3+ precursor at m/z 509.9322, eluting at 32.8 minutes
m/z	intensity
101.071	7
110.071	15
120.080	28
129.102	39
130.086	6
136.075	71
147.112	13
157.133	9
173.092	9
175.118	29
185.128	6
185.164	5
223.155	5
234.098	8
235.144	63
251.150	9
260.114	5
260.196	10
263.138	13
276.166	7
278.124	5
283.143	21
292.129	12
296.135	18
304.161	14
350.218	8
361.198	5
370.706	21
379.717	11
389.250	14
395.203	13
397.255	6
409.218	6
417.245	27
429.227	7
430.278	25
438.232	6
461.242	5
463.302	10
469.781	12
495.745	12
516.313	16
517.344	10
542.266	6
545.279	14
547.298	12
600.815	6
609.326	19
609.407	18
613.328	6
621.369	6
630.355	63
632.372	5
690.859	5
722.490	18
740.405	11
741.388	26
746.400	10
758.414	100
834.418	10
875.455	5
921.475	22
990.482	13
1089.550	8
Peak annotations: 120.080 -> imm. F | 136.075 -> imm. Y | 175.118 -> y1 | 276.166 -> y2 | 283.143 -> a2 | 389.250 -> y3 | 429.227 -> y7-H2O²⁺ | 438.232 -> y7²⁺ | 495.745 -> y8²⁺ | 517.344 -> y4 | 545.279 -> y9²⁺ | 600.815 -> y10-NH3²⁺ | 609.326 -> y10²⁺ | 632.372 -> y5 | 690.859 -> y11²⁺ | 875.455 -> y7 | 990.482 -> y8 | 1089.550 -> y9
Suggested sequence: FYKVDENDKITR
Match probability: 99%
Modified residues: none; Elemental formula: C68H106N18O22; Error: +1.2 ppm; Bond coverage: 10 of 11; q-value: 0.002; Measured neutral mass: 1526.775 Da

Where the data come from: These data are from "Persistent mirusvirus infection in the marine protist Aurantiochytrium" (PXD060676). The sample: organism: Aurantiochytrium limacinum; strain: ATCC MYA-1381. The protease used was trypsin. Measured on Orbitrap Fusion Lumos (HCD).